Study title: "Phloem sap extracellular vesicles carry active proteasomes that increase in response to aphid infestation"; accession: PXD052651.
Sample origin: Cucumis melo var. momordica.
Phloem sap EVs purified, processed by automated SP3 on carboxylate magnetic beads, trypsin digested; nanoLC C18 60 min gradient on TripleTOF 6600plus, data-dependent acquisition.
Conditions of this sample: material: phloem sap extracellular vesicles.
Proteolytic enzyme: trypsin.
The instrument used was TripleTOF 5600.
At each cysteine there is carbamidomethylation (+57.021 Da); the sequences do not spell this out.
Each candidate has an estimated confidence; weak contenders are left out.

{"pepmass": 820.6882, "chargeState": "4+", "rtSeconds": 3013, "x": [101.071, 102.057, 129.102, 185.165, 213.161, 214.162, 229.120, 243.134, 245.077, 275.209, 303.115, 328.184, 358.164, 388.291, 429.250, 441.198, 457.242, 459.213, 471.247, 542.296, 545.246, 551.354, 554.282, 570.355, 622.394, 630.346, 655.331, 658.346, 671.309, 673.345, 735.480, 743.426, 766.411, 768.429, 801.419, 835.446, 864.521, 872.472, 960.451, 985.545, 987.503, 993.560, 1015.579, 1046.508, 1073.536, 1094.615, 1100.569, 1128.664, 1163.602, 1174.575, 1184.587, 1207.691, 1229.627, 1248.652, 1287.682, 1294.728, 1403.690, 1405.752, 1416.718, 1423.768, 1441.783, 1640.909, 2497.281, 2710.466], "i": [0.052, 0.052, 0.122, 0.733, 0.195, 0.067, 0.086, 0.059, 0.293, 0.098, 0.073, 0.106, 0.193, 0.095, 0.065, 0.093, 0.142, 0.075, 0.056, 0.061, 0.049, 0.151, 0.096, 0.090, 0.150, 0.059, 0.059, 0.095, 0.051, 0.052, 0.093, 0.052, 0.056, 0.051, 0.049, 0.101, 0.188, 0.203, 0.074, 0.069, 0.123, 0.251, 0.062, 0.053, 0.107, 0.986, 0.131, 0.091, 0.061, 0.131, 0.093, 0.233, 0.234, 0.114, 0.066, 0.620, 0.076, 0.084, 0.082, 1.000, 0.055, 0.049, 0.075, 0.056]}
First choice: VLDELTLTKTDLEMQIESLNEELAYLKK (fairly high, 90%)
Modifications: none; Calculated mass: 3278.7207 Da; Mass error: +0.9 ppm; Share of listed intensity explained: 30%; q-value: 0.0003
What each peak is: {"y(2)": 275.209, "y(3)": 388.291, "y(4)": 551.354, "y(5)": 622.394, "y(6)": 735.480, "y(7)": 864.521, "y(8)": 993.560, "y(21)++": 1248.652, "y(23)": 2710.466, "b(2)": 213.161, "b(3)": 328.184, "y(1)-H2O": 129.102, "y(13)-H2O++": 766.411, "a(2)": 185.165, "int LDE": 358.164, "int DELT": 459.213, "int LDEL": 471.247, "Imm-Q": 101.071}